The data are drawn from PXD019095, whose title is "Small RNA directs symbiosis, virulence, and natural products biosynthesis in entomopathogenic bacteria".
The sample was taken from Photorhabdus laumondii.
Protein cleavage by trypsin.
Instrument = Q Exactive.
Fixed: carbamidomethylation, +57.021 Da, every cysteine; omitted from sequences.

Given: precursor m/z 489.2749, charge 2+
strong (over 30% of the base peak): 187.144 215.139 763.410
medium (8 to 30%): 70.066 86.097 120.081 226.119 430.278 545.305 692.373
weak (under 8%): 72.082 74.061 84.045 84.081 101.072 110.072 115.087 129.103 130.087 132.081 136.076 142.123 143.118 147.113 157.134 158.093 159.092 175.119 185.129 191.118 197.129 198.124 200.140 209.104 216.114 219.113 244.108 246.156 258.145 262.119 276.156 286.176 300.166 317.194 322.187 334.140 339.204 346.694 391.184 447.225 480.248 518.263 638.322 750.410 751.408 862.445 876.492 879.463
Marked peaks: y1 +R (175.12) | y2 +A (246.16) | y3 +A (317.19) | y4 +L (430.28) | y5 +D (545.31) | y6 +F (692.37) | y6^2+ (346.69) | y7 +A (763.41) | y8 +L (876.49) | b2 +TL (215.14) | b3 +A (286.18) | y1-NH3 (158.09) | y3-NH3 (300.17) | b2-H2O (197.13) | a1 (74.06) | a2 (187.14) | internal LA-CO (157.13) | internal LA (185.13) | internal AF-CO (191.12) | internal AF (219.11) | internal AFD (334.14) | internal LAFD (447.23) | Imm-L/I (86.10) | Imm-F (120.08)
Best match: TLAFDLAAR
Confidence in the match: very strong
Also possible: n/a
Mods: none; Formula: C44H72N12O13; Explained intensity: 75%; From protein: Transcription termination/antitermination protein NusA (nusA, A0A6L9JKR9); Protein positions: 450-458; Measured neutral mass: 976.535 Da